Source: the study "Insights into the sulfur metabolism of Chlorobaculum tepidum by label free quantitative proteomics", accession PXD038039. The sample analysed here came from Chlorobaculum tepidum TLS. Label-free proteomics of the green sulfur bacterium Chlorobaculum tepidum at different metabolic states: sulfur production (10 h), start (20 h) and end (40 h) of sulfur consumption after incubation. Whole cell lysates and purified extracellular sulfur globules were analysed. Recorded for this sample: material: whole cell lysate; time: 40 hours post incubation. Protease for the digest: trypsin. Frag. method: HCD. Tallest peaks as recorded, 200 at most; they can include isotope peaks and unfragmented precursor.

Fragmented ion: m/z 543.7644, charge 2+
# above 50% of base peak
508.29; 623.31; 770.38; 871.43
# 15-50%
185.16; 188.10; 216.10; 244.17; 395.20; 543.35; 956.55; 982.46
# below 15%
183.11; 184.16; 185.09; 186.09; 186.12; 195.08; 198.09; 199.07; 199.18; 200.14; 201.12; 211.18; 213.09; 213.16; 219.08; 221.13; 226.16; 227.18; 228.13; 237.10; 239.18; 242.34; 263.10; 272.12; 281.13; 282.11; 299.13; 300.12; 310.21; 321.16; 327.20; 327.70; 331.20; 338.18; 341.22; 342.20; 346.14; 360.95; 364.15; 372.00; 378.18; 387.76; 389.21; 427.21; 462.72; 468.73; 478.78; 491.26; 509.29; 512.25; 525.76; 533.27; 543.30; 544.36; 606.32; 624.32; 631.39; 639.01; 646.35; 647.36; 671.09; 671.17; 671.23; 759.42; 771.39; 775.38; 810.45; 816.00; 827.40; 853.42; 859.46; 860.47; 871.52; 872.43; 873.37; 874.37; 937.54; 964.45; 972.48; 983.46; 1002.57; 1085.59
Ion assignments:
ion	m/z
y2	338.18
y3	395.20
y4	508.29
y5	623.31
y6	770.38
y7	871.43
y8	972.48
b2	216.10
y2-NH3	321.16
y3-NH3	378.18
y4-NH3	491.26
y7-H2O	853.42
y7-H2O 2+	427.21
b2-H2O	198.09
b2-NH3	199.07
b3-H2O	299.13
b3-NH3	300.12
a2	188.10
int FD	263.10
int TFD-H2O	346.14
int TFD	364.15
y4 isotope	509.29
y5 isotope	624.32
y6 isotope	771.39
y7 isotope	872.43
What it could be:
1. NTTFDLGYR - secure, 99%
Modified residues: none | Formula: C48H71N13O16 | Error: +0.1 ppm | Matched intensity: 56% | Bonds covered: 7 of 8 | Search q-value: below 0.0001 | Protein's organism: Chlorobaculum tepidum